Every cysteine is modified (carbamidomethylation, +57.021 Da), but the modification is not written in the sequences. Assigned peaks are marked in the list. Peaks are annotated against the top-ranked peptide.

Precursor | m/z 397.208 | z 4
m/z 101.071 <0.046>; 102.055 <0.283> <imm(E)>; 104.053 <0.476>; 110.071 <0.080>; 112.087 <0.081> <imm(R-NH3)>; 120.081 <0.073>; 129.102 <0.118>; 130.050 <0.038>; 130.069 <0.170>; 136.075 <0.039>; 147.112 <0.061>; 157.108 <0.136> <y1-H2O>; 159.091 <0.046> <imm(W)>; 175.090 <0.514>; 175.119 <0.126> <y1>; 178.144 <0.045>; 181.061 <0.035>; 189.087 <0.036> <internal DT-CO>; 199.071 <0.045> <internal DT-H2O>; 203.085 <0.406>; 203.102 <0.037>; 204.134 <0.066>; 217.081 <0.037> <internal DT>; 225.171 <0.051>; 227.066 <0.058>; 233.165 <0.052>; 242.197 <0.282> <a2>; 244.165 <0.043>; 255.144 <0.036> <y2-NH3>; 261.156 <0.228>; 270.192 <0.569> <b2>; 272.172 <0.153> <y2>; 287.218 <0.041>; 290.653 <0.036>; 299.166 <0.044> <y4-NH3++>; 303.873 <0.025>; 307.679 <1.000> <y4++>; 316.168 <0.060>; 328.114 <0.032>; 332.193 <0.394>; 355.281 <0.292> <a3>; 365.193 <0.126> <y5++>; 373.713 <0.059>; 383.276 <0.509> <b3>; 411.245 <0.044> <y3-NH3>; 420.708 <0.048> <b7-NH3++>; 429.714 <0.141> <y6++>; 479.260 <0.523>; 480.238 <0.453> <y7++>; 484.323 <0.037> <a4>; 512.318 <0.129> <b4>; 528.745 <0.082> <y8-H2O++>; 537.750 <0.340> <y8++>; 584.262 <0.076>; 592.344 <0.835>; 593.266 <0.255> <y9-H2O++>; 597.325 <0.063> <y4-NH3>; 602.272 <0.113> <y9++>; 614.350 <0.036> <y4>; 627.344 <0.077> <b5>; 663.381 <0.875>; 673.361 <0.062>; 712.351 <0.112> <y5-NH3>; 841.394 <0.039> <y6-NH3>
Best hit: RLIEDTEDWRPR
Confidence in the match: very strong, 99%
Mods: none
Calculated mass: 1584.8009 Da
Bond coverage: 9 of 11
Organism: Homo sapiens
Observed mass: 1584.803 Da
Order taken from the database: R1-L2, W9-R10

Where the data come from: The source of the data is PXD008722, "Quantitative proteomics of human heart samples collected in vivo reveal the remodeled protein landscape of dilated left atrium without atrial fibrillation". In terms of species, the sample is from Homo sapiens. The sample: material: right atrium biopsy; clinical group: mitral valve regurgitation; fraction: 4. Protein cleavage by trypsin. Note that the data were acquired on Q Exactive with HCD fragmentation.